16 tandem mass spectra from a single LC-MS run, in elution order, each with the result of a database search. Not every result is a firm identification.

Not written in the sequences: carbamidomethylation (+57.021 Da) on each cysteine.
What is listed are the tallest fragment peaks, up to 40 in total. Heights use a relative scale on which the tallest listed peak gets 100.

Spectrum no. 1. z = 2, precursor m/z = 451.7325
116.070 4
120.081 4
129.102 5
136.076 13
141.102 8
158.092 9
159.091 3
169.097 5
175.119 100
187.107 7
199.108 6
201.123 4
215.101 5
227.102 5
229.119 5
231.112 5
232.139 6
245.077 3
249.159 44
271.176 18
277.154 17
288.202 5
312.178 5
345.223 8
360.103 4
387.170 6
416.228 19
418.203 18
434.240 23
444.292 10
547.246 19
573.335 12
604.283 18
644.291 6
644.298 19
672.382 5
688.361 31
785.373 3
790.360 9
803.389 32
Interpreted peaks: 175.119 is y1, 345.223 is y3, 444.292 is y4, 573.335 is y5, 688.361 is y6, 803.389 is y7, 215.101 is b2, 158.092 is y1-NH3, 785.373 is y7-H2O, 187.107 is a2, 201.123 is int. EV-CO, 229.119 is int. EV, 245.077 is int. DE, 360.103 is int. DDE
Assignment: VDDEVVAR (99%)
Mods: none
Formula: C37H63N11O15
Precursor mass error: -0.1 ppm
Bonds covered: 6 of 7

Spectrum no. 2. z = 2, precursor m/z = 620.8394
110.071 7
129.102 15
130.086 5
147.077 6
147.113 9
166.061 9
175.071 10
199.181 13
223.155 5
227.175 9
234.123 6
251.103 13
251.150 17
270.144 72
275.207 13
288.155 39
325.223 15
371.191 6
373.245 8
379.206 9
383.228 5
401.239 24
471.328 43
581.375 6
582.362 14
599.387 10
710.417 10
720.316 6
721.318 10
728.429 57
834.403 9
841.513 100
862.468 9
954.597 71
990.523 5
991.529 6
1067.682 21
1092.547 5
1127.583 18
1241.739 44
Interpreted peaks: 147.113 is y1, 990.523 is y8, 1127.583 is y9, 251.150 is b2, 379.206 is b3, 862.468 is b7, 129.102 is y1-H2O, 130.086 is y1-NH3, 223.155 is a2, 110.071 is imm(H), 991.529 is y8+i
Assignment: IHQLELQTMK (90%)
Mods: none
Formula: C54H93N15O16S
Precursor mass error: -0.2 ppm
Bonds covered: 5 of 9

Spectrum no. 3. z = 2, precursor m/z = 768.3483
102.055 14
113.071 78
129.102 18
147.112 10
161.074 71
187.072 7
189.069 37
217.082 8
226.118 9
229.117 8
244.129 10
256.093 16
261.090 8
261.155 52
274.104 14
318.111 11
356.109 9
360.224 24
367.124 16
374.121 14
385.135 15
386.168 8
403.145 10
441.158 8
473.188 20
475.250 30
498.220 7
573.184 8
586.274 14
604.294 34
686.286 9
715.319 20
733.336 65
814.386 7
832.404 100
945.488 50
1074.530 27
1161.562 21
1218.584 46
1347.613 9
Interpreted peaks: 147.112 is y1, 261.155 is y2, 360.224 is y3, 475.250 is y4, 604.294 is y5, 733.336 is y6, 832.404 is y7, 945.488 is y8, 1074.530 is y9, 1161.562 is y10, 1218.584 is y11, 189.069 is b2, 318.111 is b3, 129.102 is y1-H2O, 244.129 is y2-NH3, 715.319 is y6-H2O, 814.386 is y7-H2O, 686.286 is b7-H2O, 161.074 is a2, 187.072 is int. EG, 217.082 is int. SE, 229.117 is int. VE, 256.093 is int. EGS-H2O, 261.090 is int. ME, 274.104 is int. EGS, 356.109 is int. EED-H2O, 374.121 is int. EED, 403.145 is int. EGSE, 473.188 is int. VEED, 102.055 is imm(E)
Assignment: GMEGSEIVEEDVNK (99%)
Mods: none
Formula: C62H102N16O27S
Precursor mass error: -0.0 ppm
Bonds covered: 12 of 13

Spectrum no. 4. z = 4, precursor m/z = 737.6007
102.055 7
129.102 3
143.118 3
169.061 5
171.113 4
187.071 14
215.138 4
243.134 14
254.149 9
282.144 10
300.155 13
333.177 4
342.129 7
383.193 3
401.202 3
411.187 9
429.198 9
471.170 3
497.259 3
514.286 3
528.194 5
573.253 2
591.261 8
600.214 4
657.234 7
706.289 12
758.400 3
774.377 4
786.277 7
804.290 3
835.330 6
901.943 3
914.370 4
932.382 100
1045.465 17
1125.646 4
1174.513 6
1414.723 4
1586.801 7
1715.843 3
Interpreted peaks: 1125.646 is y10, 1414.723 is y12, 1586.801 is y14, 1715.843 is y15, 901.943 is y16²⁺, 774.377 is b7, 573.253 is b10²⁺, 102.055 is imm(E)
Assignment: KGETWATPNCSEATCEGNNVISLRPR (90%)
Mods: only the fixed ones
Formula: C121H195N39O43S2
Precursor mass error: +0.8 ppm
Bonds covered: 6 of 25

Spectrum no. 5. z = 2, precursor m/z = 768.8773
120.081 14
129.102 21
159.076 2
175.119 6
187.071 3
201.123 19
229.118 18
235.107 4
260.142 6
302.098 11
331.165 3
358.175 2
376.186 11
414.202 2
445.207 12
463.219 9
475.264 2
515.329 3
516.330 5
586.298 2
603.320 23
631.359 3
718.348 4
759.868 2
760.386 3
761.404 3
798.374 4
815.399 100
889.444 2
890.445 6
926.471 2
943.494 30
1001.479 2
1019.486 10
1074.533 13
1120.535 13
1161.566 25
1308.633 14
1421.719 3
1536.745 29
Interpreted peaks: 175.119 is y1, 475.264 is y4, 603.320 is y5, 718.348 is y6, 815.399 is y7, 943.494 is y8, 1074.533 is y9, 1161.566 is y10, 1308.633 is y11, 1421.719 is y12, 229.118 is b2, 376.186 is b3, 463.219 is b4, 586.298 is y5-NH3, 798.374 is y7-NH3, 926.471 is y8-NH3, 358.175 is b3-H2O, 445.207 is b4-H2O, 201.123 is a2, 759.868 is parent-H2O²⁺, 1536.745 is parent, 235.107 is int. FS, 260.142 is int. MK, 120.081 is imm(F)
Assignment: DLFSMKPDQSNVR (99%)
Mods: none
Formula: C65H105N19O22S
Precursor mass error: -0.1 ppm
Bonds covered: 10 of 12

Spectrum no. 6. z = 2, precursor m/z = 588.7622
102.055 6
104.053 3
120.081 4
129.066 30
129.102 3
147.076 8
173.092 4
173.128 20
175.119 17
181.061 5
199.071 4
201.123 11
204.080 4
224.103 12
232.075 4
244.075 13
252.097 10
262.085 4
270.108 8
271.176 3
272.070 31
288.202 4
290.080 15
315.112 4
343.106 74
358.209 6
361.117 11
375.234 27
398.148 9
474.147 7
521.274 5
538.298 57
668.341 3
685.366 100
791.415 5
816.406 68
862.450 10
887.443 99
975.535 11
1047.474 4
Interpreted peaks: 175.119 is y1, 288.202 is y2, 375.234 is y3, 538.298 is y4, 685.366 is y5, 816.406 is y6, 887.443 is y7, 1047.474 is y8, 290.080 is b2, 361.117 is b3, 271.176 is y2-NH3, 358.209 is y3-NH3, 521.274 is y4-NH3, 668.341 is y5-NH3, 272.070 is b2-H2O, 343.106 is b3-H2O, 474.147 is b4-H2O, 102.055 is a1, 262.085 is a2, 173.128 is int. SI-CO, 201.123 is int. SI, 204.080 is int. CA-CO, 232.075 is int. CA, 104.053 is imm(M), 120.081 is imm(F)
Assignment: ECAMFYSIR (99%)
Mods: only the fixed ones
Formula: C51H77N13O15S2
Precursor mass error: -0.4 ppm
Bonds covered: 8 of 8

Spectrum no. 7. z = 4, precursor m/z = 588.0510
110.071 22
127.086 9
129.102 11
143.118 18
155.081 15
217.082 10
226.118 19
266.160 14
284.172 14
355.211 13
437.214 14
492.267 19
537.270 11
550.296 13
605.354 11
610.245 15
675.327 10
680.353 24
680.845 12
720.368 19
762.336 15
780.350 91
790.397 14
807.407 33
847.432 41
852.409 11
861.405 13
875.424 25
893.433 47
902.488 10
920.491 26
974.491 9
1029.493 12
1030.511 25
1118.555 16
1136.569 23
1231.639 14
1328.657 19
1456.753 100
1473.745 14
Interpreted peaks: 902.488 is y7, 1118.555 is b10, 1231.639 is b11, 129.102 is y1-H2O
Assignment: SIGEDVYEKPISELDRLEEK (60%); or something unlisted (40%)

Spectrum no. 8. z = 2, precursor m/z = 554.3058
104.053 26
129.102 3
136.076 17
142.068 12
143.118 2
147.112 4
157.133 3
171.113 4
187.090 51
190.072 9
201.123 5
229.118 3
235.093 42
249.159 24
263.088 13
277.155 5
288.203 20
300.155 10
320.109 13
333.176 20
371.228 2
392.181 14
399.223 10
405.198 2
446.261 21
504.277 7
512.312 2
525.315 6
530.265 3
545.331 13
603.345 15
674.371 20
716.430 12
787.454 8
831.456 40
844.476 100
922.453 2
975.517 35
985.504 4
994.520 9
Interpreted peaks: 288.203 is y2, 504.277 is y4, 603.345 is y5, 716.430 is y6, 831.456 is y7, 994.520 is y8, 277.155 is b2, 392.181 is b3, 249.159 is a2, 136.076 is imm(Y)
Assignment: LYDIVTDLR (99%)
Mods: none
Formula: C50H82N12O16
Precursor mass error: -0.1 ppm
Bonds covered: 6 of 8

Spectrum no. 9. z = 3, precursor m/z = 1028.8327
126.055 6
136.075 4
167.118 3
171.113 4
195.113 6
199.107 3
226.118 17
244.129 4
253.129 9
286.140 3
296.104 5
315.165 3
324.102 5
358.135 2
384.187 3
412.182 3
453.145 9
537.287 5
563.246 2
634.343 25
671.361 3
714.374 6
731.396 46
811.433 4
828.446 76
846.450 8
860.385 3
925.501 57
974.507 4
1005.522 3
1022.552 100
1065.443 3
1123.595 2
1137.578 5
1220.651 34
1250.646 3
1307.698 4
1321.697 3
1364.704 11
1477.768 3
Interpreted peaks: 537.287 is y4, 634.343 is y5, 731.396 is y6, 828.446 is y7, 925.501 is y8, 1022.552 is y9, 1123.595 is y10, 1220.651 is y11, 1307.698 is y12, 1364.704 is y13, 1477.768 is y14, 974.507 is y18²⁺, 244.129 is b3, 315.165 is b4, 714.374 is y6-NH3, 811.433 is y7-NH3, 1005.522 is y9-NH3, 226.118 is b3-H2O, 412.182 is b5-H2O, 860.385 is b9-NH3, 167.118 is int. PP-CO, 171.113 is int. VA, 195.113 is int. PP, 199.107 is int. PT, 286.140 is int. VAD, 358.135 is int. NQD, 136.075 is imm(Y)
Assignment: GSVADYGNLMENQDLLGSPTPPPPPPHQR (99%)
Mods: none
Formula: C134H206N38O44S
Precursor mass error: -0.3 ppm
Bonds covered: 14 of 28

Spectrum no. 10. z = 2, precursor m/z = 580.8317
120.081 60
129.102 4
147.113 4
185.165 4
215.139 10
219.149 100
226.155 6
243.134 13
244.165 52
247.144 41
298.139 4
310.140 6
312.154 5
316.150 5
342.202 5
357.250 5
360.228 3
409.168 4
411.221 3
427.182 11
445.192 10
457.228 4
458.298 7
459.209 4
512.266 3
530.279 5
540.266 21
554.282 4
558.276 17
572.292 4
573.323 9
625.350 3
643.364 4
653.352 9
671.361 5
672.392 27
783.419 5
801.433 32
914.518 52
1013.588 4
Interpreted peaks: 147.113 is y1, 244.165 is y2, 357.250 is y3, 458.298 is y4, 573.323 is y5, 672.392 is y6, 801.433 is y7, 914.518 is y8, 1013.588 is y9, 247.144 is b2, 360.228 is b3, 129.102 is y1-H2O, 226.155 is y2-H2O, 783.419 is y7-H2O, 219.149 is a2, 215.139 is int. TI, 243.134 is int. IE, 298.139 is int. VDT-H2O, 316.150 is int. VDT, 342.202 is int. VIE, 445.192 is int. EVDT, 457.228 is int. IEVD, 120.081 is imm(F)
Assignment: FVIEVDTIPK (99%)
Mods: none
Formula: C55H89N11O16
Precursor mass error: -0.0 ppm
Bonds covered: 9 of 9

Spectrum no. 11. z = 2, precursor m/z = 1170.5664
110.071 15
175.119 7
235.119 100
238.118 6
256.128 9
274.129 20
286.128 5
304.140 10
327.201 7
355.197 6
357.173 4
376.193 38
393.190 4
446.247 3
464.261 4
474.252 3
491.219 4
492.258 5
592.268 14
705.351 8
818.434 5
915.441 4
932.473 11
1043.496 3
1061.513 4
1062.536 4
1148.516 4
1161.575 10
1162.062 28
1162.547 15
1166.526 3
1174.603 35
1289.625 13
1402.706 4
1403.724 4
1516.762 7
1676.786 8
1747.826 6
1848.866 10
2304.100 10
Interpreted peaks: 175.119 is y1, 376.193 is y3, 491.219 is y4, 592.268 is y5, 705.351 is y6, 818.434 is y7, 932.473 is y8, 1061.513 is y9, 1174.603 is y10, 1289.625 is y11, 1402.706 is y12, 1516.762 is y13, 1676.786 is y14, 1747.826 is y15, 1848.866 is y16, 235.119 is b2, 393.190 is b4, 492.258 is b5, 1166.526 is b11, 915.441 is y8-NH3, 1043.496 is y9-H2O, 304.140 is b3-H2O, 474.252 is b5-H2O, 1148.516 is b11-H2O, 464.261 is a5, 1161.575 is parent-H2O²⁺, 1162.062 is parent-NH3²⁺, 238.118 is int. PSA-H2O, 256.128 is int. PSA, 355.197 is int. PSAV, 357.173 is int. LEN, 110.071 is imm(H)
Assignment: HPSAVTACNLDLENLITDSNR (99%)
Mods: only the fixed ones
Formula: C96H158N30O36S
Precursor mass error: +0.3 ppm
Bonds covered: 17 of 20

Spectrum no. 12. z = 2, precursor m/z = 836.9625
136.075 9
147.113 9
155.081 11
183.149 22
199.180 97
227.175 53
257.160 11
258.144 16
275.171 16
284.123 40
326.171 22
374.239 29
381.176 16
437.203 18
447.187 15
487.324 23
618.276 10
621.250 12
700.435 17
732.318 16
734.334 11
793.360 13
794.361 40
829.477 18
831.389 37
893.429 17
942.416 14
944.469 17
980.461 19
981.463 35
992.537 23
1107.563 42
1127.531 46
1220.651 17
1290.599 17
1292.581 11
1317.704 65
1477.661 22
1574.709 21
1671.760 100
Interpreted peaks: 147.113 is y1, 275.171 is y2, 374.239 is y3, 487.324 is y4, 700.435 is y6, 829.477 is y7, 992.537 is y8, 1107.563 is y9, 1220.651 is y10, 1317.704 is y11, 227.175 is b2, 257.160 is y2-H2O, 258.144 is y2-NH3, 199.180 is a2, 326.171 is int. PLD, 618.276 is int. PLDYE, 732.318 is int. PLDYEN, 136.075 is imm(Y)
Assignment: LIEPLDYENVIVQK (99%)
Mods: none
Formula: C77H125N17O24
Precursor mass error: +1.3 ppm
Bonds covered: 11 of 13

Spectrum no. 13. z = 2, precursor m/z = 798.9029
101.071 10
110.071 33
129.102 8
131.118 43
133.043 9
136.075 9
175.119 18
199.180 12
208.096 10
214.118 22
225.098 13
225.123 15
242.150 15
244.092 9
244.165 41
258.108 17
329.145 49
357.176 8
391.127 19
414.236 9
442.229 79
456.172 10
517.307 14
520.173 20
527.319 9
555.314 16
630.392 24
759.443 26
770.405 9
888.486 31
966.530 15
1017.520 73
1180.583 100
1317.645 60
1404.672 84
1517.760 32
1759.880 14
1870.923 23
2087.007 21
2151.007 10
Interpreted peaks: 770.405 is y6, 966.530 is y8, 129.102 is y1-H2O, 199.180 is a2, 133.043 is imm(C(cam)), 136.075 is imm(Y)
Assignment: LLCEDPVFAEYIK (60%); or something unlisted (40%)

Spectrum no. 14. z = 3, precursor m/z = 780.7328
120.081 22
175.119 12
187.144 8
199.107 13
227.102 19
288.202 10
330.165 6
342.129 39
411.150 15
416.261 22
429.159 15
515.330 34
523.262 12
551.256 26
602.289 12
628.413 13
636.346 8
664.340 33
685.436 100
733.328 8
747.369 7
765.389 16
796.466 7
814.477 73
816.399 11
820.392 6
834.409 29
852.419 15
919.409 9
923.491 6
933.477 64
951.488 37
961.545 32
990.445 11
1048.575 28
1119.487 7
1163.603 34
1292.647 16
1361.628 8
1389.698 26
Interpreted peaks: 175.119 is y1, 288.202 is y2, 416.261 is y3, 515.330 is y4, 628.413 is y5, 685.436 is y6, 814.477 is y7, 961.545 is y8, 1048.575 is y9, 1163.603 is y10, 1292.647 is y11, 1389.698 is y12, 551.256 is b5, 664.340 is b6, 765.389 is b7, 852.419 is b8, 951.488 is b9, 796.466 is y7-H2O, 834.409 is b8-H2O, 933.477 is b9-H2O, 1361.628 is b13-H2O, 523.262 is a5, 636.346 is a6, 923.491 is a9, 199.107 is int. PE-CO, 227.102 is int. PE, 342.129 is int. PED, 429.159 is int. PEDS, 120.081 is imm(F)
Assignment: LDANHITSVPEDSFEGLVQLR (99%)
Mods: none
Formula: C102H162N28O35
Precursor mass error: +0.4 ppm
Bonds covered: 16 of 20

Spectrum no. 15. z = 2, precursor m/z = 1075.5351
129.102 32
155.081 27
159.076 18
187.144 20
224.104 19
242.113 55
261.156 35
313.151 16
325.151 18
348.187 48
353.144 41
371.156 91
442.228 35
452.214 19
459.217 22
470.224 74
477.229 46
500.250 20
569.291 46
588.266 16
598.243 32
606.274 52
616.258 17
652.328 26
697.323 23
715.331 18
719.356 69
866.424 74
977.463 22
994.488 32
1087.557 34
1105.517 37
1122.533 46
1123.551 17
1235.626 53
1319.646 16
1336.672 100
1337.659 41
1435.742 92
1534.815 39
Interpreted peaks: 261.156 is y2, 348.187 is y3, 477.229 is y4, 606.274 is y5, 719.356 is y6, 866.424 is y7, 994.488 is y8, 1122.533 is y9, 1235.626 is y10, 1336.672 is y11, 1435.742 is y12, 1534.815 is y13, 159.076 is b2, 616.258 is b7, 715.331 is b8, 129.102 is y1-H2O, 459.217 is y4-H2O, 588.266 is y5-H2O, 977.463 is y8-NH3, 1105.517 is y9-NH3, 1319.646 is y11-NH3, 325.151 is b4-H2O, 598.243 is b7-H2O, 155.081 is int. PG, 224.104 is int. GSP-H2O, 242.113 is int. GSP, 371.156 is int. PGSE, 470.224 is int. PGSEV, 569.291 is int. PGSEVV
Assignment: TGSPGSEVVTLQQFLEESNK (99%)
Mods: none
Formula: C92H148N24O35
Precursor mass error: +0.8 ppm
Bonds covered: 13 of 19

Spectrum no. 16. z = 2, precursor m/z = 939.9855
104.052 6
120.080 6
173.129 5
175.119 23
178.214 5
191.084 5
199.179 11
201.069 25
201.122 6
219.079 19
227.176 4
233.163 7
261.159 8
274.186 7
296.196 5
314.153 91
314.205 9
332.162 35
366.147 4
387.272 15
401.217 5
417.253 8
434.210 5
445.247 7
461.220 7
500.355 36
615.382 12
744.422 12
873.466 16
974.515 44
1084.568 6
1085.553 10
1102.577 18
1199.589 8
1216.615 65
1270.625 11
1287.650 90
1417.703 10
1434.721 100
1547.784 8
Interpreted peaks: 175.119 is y1, 274.186 is y2, 387.272 is y3, 500.355 is y4, 615.382 is y5, 744.422 is y6, 873.466 is y7, 974.515 is y8, 1102.577 is y9, 1216.615 is y10, 1287.650 is y11, 1434.721 is y12, 219.079 is b2, 332.162 is b3, 445.247 is b4, 1084.568 is y9-H2O, 1085.553 is y9-NH3, 1199.589 is y10-NH3, 1270.625 is y11-NH3, 1417.703 is y12-NH3, 201.069 is b2-H2O, 314.153 is b3-H2O, 191.084 is a2, 417.253 is a4, 173.129 is int. SL-CO, 199.179 is int. LI-CO, 201.122 is int. SL, 227.176 is int. LI, 233.163 is int. IF-CO, 261.159 is int. IF, 296.196 is int. SLI-H2O, 314.205 is int. SLI, 104.052 is imm(M), 120.080 is imm(F)
Assignment: MSLIFANQTEEDILVR (99%)
Mods: none
Formula: C82H135N21O27S
Precursor mass error: +0.4 ppm
Bonds covered: 14 of 15

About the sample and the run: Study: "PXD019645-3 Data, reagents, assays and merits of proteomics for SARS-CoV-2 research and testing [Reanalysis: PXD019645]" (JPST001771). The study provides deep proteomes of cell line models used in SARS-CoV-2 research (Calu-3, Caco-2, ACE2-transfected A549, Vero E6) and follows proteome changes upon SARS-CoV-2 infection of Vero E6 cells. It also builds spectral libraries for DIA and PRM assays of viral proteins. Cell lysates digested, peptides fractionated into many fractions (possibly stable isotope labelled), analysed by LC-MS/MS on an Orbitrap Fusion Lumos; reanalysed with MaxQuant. The sample: material: cells. The sample was digested using trypsin. Instrument for these spectra: Orbitrap Fusion Lumos.